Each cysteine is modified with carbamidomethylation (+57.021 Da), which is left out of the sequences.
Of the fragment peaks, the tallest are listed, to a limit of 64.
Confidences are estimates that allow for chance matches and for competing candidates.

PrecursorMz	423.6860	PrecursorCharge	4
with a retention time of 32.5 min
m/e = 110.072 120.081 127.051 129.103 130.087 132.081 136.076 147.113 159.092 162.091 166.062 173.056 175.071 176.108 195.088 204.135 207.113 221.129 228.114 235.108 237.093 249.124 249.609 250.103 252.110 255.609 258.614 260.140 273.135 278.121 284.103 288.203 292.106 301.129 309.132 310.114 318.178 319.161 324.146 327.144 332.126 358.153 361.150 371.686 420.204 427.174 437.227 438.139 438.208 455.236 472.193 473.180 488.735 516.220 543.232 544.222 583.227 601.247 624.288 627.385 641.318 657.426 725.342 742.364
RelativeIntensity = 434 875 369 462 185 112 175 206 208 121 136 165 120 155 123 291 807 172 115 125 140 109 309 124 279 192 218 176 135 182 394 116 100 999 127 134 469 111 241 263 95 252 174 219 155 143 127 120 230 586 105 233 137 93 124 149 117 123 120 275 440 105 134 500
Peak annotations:
mz,ion
110.072,imm. H
120.081,imm. F
129.103,y(1)-H2O
130.087,y(1)-NH3
136.076,imm. Y
147.113,y(1)
159.092,imm. W
173.056,GN[+0.9840] internal
195.088,HG internal
204.135,y(2)
207.113,SF-CO internal
221.129,FT-CO internal
235.108,SF internal
237.093,b(4)++
249.124,FT internal
252.110,HN internal
273.135,a(2)
301.129,b(2)
309.132,HNG internal
310.114,HGN[+0.9840] internal
318.178,y(3)
324.146,WH internal
358.153,b(3)
371.686,y(6)++
437.227,y(4)-H2O
438.208,y(4)-NH3
455.236,y(4)
473.180,b(4)
488.735,y(8)++
516.220,a(5)
544.222,b(5)
583.227,b(6)-H2O
601.247,b(6)
624.288,y(5)-NH3
641.318,y(5)
725.342,y(6)-NH3
742.364,y(6)
Peptide: YHGN[+0.9840]AGDSFTWHNGK
Reliability: 99%
Mods: deamidation on N4
Theoretical neutral mass: 1690.7124 Da
Error: +1.5 ppm
Matched intensity: 69%
Cleavages seen: 12 of 14
From protein: Angiopoietin-related protein 2 (ANGPTL2, Q9UKU9)
Location: 400-414
Species: Homo sapiens
Precursor neutral mass: 1690.715 Da
Residues whose order the peaks leave open: Y1-H2, S8-F9

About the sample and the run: The biological source of the sample is Homo sapiens. Protein digestion was performed with trypsin. Fragment ions were generated by HCD.